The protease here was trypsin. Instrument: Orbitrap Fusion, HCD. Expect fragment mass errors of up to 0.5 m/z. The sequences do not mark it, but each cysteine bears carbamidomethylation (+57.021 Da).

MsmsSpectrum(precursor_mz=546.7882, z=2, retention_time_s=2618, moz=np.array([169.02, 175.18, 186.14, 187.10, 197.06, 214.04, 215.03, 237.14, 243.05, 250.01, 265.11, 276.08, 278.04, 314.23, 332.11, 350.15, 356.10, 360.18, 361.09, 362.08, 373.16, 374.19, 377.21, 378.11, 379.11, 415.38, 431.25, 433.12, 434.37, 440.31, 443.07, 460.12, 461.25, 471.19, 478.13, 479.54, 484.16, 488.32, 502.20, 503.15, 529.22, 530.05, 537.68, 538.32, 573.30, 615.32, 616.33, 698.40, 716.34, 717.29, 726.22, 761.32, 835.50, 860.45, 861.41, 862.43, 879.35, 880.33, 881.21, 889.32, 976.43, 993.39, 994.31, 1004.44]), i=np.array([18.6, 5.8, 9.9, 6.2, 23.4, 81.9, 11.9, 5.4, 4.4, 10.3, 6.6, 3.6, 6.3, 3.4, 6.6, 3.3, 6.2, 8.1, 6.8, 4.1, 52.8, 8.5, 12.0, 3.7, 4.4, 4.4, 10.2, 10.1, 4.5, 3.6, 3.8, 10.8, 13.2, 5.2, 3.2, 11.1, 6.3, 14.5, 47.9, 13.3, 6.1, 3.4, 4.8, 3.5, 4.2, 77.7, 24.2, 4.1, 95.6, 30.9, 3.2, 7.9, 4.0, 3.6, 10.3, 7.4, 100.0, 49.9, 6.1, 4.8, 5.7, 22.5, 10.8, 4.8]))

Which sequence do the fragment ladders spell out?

The precursor has m/z 546.7882 and charge 2+, which gives a neutral mass of 1091.562 Da.

y fragments, read from the C-terminus, starting with one water and one proton (19.018):
y1 175.18: +156.16 = R
y2 276.08: +100.90 = T
y3 373.16: +97.08 = P
y4 502.20: +129.04 = E
y5 615.32: +113.12 = L/I
y6 716.34: +101.02 = T
y7 879.35: +163.01 = Y
y8 993.39: +114.04 = N
Subtract the last y ion from the whole peptide (MH+): 99.18 = V

b ladder, read from the N-terminal end, beginning with a proton (1.007):
b2 214.04: +213.03 = maybe G + R, or N + V; order not shown
b3 377.21: +163.17 = Y
b4 478.13: +100.92 = T

The matching sequence is VNYTIEPTR, which has a calculated mass of 1091.561 Da. Telling L from I takes more than these masses.

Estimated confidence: very high, 99%
Explained peaks: 175.18 y(1) | 276.08 y(2) | 373.16 y(3) | 502.20 y(4) | 615.32 y(5) | 716.34 y(6) | 879.35 y(7) | 440.31 y(7)++ | 993.39 y(8) | 214.04 b(2) | 377.21 b(3) | 478.13 b(4) | 356.10 y(3)-NH3 | 484.16 y(4)-H2O | 698.40 y(6)-H2O | 861.41 y(7)-H2O | 431.25 y(7)-H2O++ | 976.43 y(8)-NH3 | 488.32 y(8)-H2O++ | 197.06 b(2)-NH3 | 360.18 b(3)-NH3 | 460.12 b(4)-H2O | 461.25 b(4)-NH3 | 573.30 b(5)-H2O | 186.14 a(2) | 374.19 y(3) iso1 | 378.11 b(3) iso1 | 503.15 y(4) iso1 | 616.33 y(5) iso1 | 717.29 y(6) iso1 | 880.33 y(7) iso1 | 994.31 y(8) iso1